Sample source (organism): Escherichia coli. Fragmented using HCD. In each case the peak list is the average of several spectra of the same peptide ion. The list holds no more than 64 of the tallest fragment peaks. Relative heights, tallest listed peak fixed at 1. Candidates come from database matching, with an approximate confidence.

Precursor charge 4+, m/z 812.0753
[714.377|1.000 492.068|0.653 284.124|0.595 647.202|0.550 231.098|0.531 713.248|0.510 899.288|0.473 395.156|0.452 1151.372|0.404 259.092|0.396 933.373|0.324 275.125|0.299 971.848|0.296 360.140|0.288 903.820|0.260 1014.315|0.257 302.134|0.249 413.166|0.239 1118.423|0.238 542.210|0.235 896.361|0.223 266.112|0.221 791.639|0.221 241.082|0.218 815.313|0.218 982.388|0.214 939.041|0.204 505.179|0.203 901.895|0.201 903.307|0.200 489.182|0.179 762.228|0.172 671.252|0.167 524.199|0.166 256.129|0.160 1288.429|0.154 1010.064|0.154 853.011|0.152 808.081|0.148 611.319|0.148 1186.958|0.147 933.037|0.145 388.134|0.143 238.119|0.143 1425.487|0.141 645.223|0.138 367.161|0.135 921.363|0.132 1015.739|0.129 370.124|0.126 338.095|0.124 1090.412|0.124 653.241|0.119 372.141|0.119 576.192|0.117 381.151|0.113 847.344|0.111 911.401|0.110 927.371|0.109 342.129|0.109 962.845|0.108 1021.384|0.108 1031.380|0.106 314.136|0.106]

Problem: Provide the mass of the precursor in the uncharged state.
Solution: From (m/z − 1.00728) × 4 we get 3244.272 Da.

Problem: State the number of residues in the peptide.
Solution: 29 residues long.

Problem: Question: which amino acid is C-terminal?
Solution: H, that is, histidine.

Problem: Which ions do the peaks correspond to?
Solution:
* 647.202 = y(6)
* 762.228 = y(7)
* 899.288 = y(8)
* 1014.315 = y(9)
* 1151.372 = y(10)
* 576.192 = y(10)^2+
* 1288.429 = y(11)
* 1425.487 = y(12)
* 713.248 = y(12)^2+
* 971.848 = y(17)^2+
* 1021.384 = y(18)^2+
* 1118.423 = y(20)^2+
* 1186.958 = y(21)^2+
* 791.639 = y(21)^3+
* 815.313 = y(22)^3+
* 853.011 = y(23)^3+
* 939.041 = y(25)^3+
* 1015.739 = y(27)^3+
* 302.134 = b(3)
* 962.845 = y(17)-18^2+
* 284.124 = b(3)-18
* 413.166 = b(4)-18
* 542.210 = b(5)-18
* 671.252 = b(6)-18
* 901.895 = b(17)-18^2+
* 231.098 = int(TE)
* 241.082 = int(EE-18)
* 259.092 = int(EE)
* 275.125 = int(HH)
* 342.129 = int(TEE-18)
* 360.140 = int(TEE)
* 370.124 = int(EEE-18)
* 381.151 = int(GAHD)
* 388.134 = int(EEE)
* 489.182 = int(TEEE)
* 505.179 = int(HDHD)

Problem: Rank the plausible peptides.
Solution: EATEEELAHGHVHGAHDHHHDHDGC[+57.0215]C[+57.0215]GGH (confidence 99%)

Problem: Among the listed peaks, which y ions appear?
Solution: y6, y7, y8, y9, y10, y11, y12, y17, y18, y20, y21, y22, y23, y25 and y27.

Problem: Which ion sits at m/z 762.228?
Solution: Ion: y(7). m/z: 762.228. Corresponds to the last 7 residues (DGCCGGH), charge 1+.

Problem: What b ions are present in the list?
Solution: b3.